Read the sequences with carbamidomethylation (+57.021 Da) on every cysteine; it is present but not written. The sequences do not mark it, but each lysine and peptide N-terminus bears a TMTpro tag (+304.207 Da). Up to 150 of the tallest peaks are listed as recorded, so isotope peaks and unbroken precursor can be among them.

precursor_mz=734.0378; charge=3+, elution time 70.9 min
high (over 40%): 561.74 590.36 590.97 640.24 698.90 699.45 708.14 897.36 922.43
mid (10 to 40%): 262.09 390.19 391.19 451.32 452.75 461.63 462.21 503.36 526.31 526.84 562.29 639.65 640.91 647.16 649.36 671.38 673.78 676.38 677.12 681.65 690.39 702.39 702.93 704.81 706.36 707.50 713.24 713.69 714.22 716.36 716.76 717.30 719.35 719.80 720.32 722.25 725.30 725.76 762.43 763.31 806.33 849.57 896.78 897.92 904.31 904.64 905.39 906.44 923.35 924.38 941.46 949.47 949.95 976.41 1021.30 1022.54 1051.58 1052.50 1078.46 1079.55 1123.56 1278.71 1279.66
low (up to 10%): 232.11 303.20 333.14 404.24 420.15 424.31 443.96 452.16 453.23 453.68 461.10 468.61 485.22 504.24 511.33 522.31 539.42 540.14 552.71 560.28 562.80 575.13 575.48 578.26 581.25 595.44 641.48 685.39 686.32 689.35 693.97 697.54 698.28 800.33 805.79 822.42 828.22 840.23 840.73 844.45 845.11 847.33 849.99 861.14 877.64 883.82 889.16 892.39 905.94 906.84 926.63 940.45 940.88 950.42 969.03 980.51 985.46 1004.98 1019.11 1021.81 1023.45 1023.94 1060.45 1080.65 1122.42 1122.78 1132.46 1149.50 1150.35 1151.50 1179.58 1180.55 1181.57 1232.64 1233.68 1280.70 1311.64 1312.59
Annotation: b11++ at 640.24, y6 at 590.36, y9 at 922.43, y9 M+1 at 923.35, y4 at 390.19, b8++ at 526.31, b4 at 719.35, y8 at 762.43, y9-NH3 at 905.39, y11 at 1078.46, b12++ at 719.80, y5 at 503.36, b11 at 1278.71, b15++ at 849.57, y4 M+1 at 391.19, y8 M+1 at 763.31, b11 M+1 at 1279.66, b8 at 1051.58, b17++ at 949.47, b10 at 1179.58, y3 at 303.20, b16++ at 905.94, y12 at 1149.50, y2 at 232.11, b1 at 404.24, y10++ at 511.33, y5 M+1 at 504.24, y12 M+1 at 1150.35, b10 M+1 at 1180.55, y11-H2O at 1060.45
Top hit: VDTVGAGFAGVCDGSLSAGR
Match confidence: near certain
Calculated monoisotopic mass: 2199.0915 Da; Mass error: +0.0 ppm; Intensity explained: 27%; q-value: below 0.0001; Protein: Uncharacterized protein (KY5_4364, A0A291QCN0)

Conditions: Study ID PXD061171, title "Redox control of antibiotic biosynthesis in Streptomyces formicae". Taxon: Streptomyces formicae. Experimental condition: material: whole-cell biomass; medium: SFM agar; time: 5 days growth. Peptides were generated by digestion with trypsin. Fragment spectra were generated by CID and measured on Orbitrap Eclipse. The fragment scans are low resolution (about ±0.5 m/z).